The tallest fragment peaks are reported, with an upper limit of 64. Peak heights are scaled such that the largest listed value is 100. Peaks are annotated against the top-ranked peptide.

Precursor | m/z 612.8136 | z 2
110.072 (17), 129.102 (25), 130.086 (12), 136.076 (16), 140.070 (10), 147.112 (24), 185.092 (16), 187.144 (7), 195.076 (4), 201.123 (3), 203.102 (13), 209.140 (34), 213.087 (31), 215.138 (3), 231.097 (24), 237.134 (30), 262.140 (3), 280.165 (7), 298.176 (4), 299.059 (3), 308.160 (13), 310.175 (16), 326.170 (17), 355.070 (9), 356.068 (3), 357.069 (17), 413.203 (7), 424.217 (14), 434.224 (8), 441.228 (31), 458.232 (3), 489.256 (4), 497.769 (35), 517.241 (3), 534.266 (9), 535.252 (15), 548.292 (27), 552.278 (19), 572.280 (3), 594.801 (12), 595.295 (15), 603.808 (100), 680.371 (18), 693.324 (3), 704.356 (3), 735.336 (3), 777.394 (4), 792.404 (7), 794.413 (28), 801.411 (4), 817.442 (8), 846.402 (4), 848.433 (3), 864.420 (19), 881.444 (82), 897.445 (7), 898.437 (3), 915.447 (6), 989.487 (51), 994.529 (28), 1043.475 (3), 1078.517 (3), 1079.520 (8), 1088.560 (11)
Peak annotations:
129.102,y1-H2O
130.086,y1-NH3
136.076,immonium Y
147.112,y1
187.144,TI-CO internal
201.123,IS internal
203.102,a2
213.087,b2-H2O
215.138,TI internal
231.097,b2
310.175,y2
326.170,b3-H2O
413.203,b4-H2O
424.217,y3
441.228,y7++
458.232,b8++
489.256,y8-NH3++
497.769,y8++
534.266,y4-H2O
535.252,y4-NH3
548.292,y9++
552.278,y4
603.808,prec-H2O++
680.371,y5
777.394,y6-NH3
794.413,y6
801.411,b7
864.420,y7-NH3
881.444,y7
897.445,b8-H2O
915.447,b8
994.529,y8
1078.517,b9
Possible sequences:
- ETISNKQNYK (0.99)
Error: -1.6 ppm; Explained intensity: 67%; Taxon: Homo sapiens; Observed mass: 1223.613 Da

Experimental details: Sample species: Homo sapiens. The spectra were recorded with HCD fragmentation.